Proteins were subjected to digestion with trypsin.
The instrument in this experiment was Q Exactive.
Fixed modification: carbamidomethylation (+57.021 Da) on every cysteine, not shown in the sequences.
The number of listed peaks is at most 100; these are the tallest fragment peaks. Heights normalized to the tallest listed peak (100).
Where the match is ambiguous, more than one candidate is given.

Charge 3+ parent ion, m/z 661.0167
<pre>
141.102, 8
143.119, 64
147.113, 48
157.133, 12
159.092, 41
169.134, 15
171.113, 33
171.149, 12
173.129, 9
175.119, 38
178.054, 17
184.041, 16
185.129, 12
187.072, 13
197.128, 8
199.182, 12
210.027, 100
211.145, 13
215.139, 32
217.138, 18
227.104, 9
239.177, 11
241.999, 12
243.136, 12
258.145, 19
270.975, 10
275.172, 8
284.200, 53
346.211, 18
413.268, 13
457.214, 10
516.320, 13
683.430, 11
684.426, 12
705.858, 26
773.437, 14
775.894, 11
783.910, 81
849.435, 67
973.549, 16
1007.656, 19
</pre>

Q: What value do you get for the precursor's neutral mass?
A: Using (m/z − 1.00728) × 3, the mass is 1980.028 Da.

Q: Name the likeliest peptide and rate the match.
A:
#1 GLIMGVANDHSIAWGIAQK | confident, 99%

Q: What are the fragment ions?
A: 143.12 a2 | 147.11 y1 | 157.13 int(IA-CO) | 159.09 W immonium | 171.11 b2 | 185.13 int(IA) | 258.15 y2-NH3 | 275.17 y2 | 284.20 b3 | 346.21 y3 | 516.32 y5 | 705.86 y13(2+) | 773.44 y7 | 783.91 y15(2+) | 849.44 y16(2+) | 973.55 y9

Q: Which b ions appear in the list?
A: b2 and b3.

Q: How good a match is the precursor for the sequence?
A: The calculated m/z equals 661.0156; accordingly, the error equals +1.6 ppm.

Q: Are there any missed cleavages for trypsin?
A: None were missed.

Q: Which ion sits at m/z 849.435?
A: The ion y16(2+) accounts for m/z 849.435: the last 16 residues (MGVANDHSIAWGIAQK), charge 2+.